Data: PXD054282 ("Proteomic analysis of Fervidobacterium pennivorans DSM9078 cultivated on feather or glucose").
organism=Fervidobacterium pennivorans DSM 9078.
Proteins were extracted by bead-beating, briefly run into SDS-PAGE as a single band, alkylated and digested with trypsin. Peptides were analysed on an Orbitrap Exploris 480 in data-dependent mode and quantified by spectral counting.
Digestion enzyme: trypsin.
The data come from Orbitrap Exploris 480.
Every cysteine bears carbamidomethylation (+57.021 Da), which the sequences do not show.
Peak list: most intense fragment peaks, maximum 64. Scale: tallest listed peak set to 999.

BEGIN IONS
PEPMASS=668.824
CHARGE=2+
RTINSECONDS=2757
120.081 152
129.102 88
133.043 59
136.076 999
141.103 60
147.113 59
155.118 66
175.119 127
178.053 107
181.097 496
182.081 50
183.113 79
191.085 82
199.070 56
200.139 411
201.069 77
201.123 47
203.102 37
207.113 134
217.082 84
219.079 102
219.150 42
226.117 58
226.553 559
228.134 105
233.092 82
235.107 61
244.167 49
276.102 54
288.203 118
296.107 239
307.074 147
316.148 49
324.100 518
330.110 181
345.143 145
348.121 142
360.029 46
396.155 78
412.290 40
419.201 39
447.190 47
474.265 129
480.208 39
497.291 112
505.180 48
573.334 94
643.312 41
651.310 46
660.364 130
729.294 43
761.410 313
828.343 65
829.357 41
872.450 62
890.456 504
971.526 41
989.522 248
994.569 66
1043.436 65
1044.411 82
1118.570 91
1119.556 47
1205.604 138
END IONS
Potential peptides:
1. MSEVETSVGEIR (firm)
Elemental formula: C54H93N15O22S | Calculated monoisotopic mass: 1335.6340 Da | Explained intensity: 31% | From protein: Methyl-accepting chemotaxis protein (Ferpe_0367, H9UAG4) | Residues: 447-458 | Stretches of unproven order: G9-E10
Fragment matches: y1 (175.119), a2 (191.085), b2-H2O (201.069), b2 (219.079), y2 (288.203), internal SEV (316.148), b3-H2O (330.110), b3 (348.121), b4 (447.190), y4 (474.265), y5 (573.334), y6 (660.364), y7 (761.410), y8-H2O (872.450), y8 (890.456), y9 (989.522), y10 (1118.570), y11 (1205.604)